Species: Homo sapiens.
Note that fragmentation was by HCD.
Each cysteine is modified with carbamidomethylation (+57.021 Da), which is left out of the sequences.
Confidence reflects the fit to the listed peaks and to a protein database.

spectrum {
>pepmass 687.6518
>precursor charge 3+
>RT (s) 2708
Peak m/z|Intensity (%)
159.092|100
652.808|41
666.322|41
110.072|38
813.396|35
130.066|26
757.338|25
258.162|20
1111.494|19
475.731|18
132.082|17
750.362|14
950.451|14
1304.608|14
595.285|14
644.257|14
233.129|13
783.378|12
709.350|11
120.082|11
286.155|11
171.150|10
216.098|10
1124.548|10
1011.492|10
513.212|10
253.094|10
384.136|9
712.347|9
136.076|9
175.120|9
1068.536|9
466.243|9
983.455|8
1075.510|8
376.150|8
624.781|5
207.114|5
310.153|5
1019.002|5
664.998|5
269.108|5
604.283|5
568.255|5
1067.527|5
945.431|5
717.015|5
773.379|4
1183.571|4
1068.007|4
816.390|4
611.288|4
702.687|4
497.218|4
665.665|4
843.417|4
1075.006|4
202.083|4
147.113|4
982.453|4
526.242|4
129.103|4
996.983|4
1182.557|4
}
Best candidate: PYDHMLPGAEHFAEYAGR
Confidence: very strong
Modifications: none | Error: +6.1 ppm | Share of listed intensity explained: 53% | Bonds covered: 12 of 17 | Observed mass: 2059.934 Da | Order not shown by the fragments: P1-D3, G8-A9, Y15-G17
Annotated peaks: [(110.072, "imm(H)"), (120.082, "imm(F)"), (136.076, "imm(Y)"), (175.120, "y1"), (233.129, "a2"), (253.094, "int. DH"), (269.108, "int. HM"), (286.155, "y3-NH3"), (376.150, "b3"), (384.136, "int. DHM"), (466.243, "y4"), (475.731, "y8++"), (497.218, "int. DHML"), (513.212, "b4"), (595.285, "y5"), (604.283, "y11++"), (624.781, "b11++"), (644.257, "b5"), (652.808, "y12++"), (666.322, "y6"), (709.350, "y13++"), (757.338, "b6"), (813.396, "y7"), (950.451, "y8"), (982.453, "b9"), (1111.494, "b10"), (1304.608, "y12")]